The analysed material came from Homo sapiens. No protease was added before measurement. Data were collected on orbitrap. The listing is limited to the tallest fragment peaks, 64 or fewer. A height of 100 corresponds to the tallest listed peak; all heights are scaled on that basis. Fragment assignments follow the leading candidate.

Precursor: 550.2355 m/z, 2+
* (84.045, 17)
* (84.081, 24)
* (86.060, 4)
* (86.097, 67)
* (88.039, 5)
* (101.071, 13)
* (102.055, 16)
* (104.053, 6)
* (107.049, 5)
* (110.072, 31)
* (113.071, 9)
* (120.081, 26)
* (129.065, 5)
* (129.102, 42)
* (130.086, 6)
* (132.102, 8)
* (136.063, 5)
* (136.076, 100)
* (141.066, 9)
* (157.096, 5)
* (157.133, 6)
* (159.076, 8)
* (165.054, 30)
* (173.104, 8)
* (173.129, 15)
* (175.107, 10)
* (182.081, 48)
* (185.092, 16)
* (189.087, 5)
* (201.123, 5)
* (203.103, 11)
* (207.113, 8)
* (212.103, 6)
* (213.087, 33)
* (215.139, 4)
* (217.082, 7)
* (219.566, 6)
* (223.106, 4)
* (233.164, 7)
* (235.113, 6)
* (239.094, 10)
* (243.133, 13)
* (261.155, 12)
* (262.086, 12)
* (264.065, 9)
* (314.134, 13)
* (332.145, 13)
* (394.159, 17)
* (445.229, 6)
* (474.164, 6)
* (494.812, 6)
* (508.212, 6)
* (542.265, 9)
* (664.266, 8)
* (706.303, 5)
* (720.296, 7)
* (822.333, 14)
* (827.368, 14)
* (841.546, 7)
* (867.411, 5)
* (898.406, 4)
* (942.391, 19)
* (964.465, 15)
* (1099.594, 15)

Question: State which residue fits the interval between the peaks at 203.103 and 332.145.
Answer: The peaks are 129.042 apart, matching glutamate (E) with residue mass 129.043.

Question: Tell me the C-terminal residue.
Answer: Tyrosine (Y).

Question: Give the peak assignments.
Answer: 136.076 (imm Y), 86.097 (imm L/I), 182.081 (y1), 84.045 (imm E-H2O), 394.159 (y3), 102.055 (imm E), 185.092 (b2-H2O), 314.134 (b3-H2O), 332.145 (b3), 203.103 (b2), 175.107 (a2), 445.229 (b4), 104.053 (imm M), 474.164 (internal M(ox)NPD), 88.039 (imm D), 706.303 (b6)

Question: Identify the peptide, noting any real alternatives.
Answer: TTEIM(ox)NPDY
Conf.: 0.99
Runners-up: none

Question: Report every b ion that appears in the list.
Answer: b2, b3, b4 and b6.

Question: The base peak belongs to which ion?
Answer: The peak at m/z 136.076 comes from imm Y, that is, the immonium ion of tyrosine.